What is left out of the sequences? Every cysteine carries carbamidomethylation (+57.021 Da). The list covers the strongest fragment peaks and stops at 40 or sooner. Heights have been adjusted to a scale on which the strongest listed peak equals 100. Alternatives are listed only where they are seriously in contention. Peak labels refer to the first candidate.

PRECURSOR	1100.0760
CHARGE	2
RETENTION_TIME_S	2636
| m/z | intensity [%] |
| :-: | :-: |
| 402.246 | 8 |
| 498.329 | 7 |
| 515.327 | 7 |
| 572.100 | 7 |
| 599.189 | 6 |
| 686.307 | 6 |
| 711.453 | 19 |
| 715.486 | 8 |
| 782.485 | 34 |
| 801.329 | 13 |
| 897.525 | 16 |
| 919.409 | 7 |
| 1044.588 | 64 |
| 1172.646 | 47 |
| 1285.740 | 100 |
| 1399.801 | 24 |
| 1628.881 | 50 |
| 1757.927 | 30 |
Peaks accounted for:
402.246  y3
515.327  y4
711.453  y6
782.485  y7
897.525  y8
1044.588  y9
1172.646  y10
1285.740  y11
1628.881  y14
1757.927  y15
686.307  b7
801.329  b8
Peptide candidates:
1. ALGEAQ[+0.9840]DDILQFDAPVLINR (probable)
PTMs: deamidation on Q6; Elemental formula: C97H155N25O33; Matched intensity: 87%; Neutral mass: 2198.137 Da; Order not fixed by the main ion series: A1-A5, P15-V16, I18-R20

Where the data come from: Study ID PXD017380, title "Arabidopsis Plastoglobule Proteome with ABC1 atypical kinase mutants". The sample material stems from Arabidopsis thaliana. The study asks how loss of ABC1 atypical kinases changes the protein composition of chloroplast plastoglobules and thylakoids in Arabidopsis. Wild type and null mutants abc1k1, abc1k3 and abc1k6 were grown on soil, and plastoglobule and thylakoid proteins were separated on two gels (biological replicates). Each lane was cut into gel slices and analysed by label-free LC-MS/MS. Sample conditions: strain: Col-0; time: 2.5 weeks growth; medium: soil, 16 hour photoperiod. For digestion, trypsin was used. Analysis was carried out on Q Exactive.